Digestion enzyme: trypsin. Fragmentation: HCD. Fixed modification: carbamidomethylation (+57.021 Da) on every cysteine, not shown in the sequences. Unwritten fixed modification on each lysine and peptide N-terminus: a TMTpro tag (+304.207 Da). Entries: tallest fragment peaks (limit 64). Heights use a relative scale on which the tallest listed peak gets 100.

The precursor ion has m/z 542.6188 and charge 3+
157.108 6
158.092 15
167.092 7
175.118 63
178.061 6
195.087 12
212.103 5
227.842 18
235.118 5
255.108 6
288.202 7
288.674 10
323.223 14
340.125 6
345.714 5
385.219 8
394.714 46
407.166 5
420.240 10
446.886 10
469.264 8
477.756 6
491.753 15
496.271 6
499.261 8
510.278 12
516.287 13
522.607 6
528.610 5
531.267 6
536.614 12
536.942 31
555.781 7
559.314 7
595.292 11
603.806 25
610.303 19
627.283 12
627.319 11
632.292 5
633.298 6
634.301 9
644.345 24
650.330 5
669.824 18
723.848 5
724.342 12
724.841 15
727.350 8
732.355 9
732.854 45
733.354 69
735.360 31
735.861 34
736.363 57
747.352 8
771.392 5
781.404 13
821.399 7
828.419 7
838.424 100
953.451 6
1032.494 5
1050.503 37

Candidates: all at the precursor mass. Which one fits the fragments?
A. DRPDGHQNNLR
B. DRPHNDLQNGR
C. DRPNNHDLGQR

Option A, DRPDGHQNNLR. Matched fragment ions of the b and y series: 15 for A, 6 for B and 6 for C.

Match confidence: 0.99
Fragment assignments:
| m/z | ion |
|---|---|
| 157.108 | y1-18 |
| 158.092 | y1-17 |
| 167.092 | internal-GH-28 |
| 175.118 | y1 |
| 195.087 | internal-GH |
| 288.202 | y2 |
| 288.674 | b2^2+ |
| 385.219 | y3-17 |
| 394.714 | b4^2+ |
| 407.166 | internal-PDGH |
| 420.240 | b1 |
| 491.753 | b6^2+ |
| 499.261 | y4-17 |
| 516.287 | y4 |
| 536.614 | p-18^3+ |
| 536.942 | p-17^3+ |
| 555.781 | b7^2+ |
| 559.314 | b2-17 |
| 595.292 | y10-17^2+ |
| 603.806 | y10^2+ |
| 627.319 | y5-17 |
| 644.345 | y5 |
| 669.824 | b9^2+ |
| 771.392 | b4-17 |
| 781.404 | y6 |
| 821.399 | y7-17 |
| 828.419 | b5-17 |
| 838.424 | y7 |
| 953.451 | y8 |
| 1032.494 | y9-18 |
| 1050.503 | y9 |